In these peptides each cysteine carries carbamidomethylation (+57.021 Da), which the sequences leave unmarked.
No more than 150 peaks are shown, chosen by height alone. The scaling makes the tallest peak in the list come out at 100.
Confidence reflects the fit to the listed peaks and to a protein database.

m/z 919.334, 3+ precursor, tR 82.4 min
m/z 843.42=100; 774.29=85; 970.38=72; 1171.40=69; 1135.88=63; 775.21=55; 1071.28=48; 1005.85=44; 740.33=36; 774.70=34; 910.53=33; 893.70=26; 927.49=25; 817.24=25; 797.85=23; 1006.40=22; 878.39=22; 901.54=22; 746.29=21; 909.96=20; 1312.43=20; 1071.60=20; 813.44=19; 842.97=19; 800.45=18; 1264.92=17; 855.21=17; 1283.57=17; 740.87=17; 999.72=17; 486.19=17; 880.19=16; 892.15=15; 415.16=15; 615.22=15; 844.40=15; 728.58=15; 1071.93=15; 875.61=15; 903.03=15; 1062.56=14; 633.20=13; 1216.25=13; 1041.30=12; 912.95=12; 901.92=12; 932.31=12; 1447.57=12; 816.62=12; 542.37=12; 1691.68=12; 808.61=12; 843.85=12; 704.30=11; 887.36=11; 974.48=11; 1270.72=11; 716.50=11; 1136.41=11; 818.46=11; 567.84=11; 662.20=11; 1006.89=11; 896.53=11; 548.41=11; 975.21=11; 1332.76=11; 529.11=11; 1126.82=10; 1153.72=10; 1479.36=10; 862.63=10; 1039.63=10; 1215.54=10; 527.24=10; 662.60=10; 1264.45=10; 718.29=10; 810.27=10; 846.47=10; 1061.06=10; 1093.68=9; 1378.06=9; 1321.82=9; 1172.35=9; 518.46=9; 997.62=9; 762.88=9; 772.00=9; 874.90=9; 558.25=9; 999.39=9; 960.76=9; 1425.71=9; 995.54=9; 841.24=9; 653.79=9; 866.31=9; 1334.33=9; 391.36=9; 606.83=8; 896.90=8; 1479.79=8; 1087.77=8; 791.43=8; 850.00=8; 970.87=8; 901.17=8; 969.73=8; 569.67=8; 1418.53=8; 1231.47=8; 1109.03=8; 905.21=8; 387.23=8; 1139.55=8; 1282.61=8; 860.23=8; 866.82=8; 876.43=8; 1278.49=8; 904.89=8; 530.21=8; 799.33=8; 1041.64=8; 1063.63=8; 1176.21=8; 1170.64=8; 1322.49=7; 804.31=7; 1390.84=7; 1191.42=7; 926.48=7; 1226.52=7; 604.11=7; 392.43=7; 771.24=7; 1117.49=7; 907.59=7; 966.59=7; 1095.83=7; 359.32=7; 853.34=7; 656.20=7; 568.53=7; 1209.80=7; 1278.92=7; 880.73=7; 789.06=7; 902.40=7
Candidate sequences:
- IDWAEMADDDDDDDDEEDRDEAR: 99%
Mods: none; Share of listed intensity explained: 30%; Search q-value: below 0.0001
Identified fragments: y(12)++ 740.33, y(13)++ 797.85, y(14)++ 855.21, y(15)++ 912.95, y(16)++ 970.38, y(17)++ 1005.85, y(18)++ 1071.28, y(19)++ 1135.88, y(20)++ 1171.40, y(21)++ 1264.45, y(21)+++ 843.42, b(3) 415.16, b(4) 486.19, b(5) 615.22, b(6) 746.29, b(7) 817.24, b(8) 932.31, b(20)++ 1191.42, y(9)-NH3 1117.49, y(10)-H2O 1231.47, b(7)-H2O 799.33, b(22)-H2O++ 1282.61, a(3) 387.23

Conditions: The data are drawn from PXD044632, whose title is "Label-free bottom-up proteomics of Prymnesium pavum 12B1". Derived from Prymnesium parvum. Sample details: strain: 12B1; material: lyophilized cell pellet; extract: tryptic peptides (urea/SDS lysate). Proteins were digested with trypsin. Instrument = Orbitrap Fusion; fragmentation = CID. Fragment tolerance: 0.5 m/z.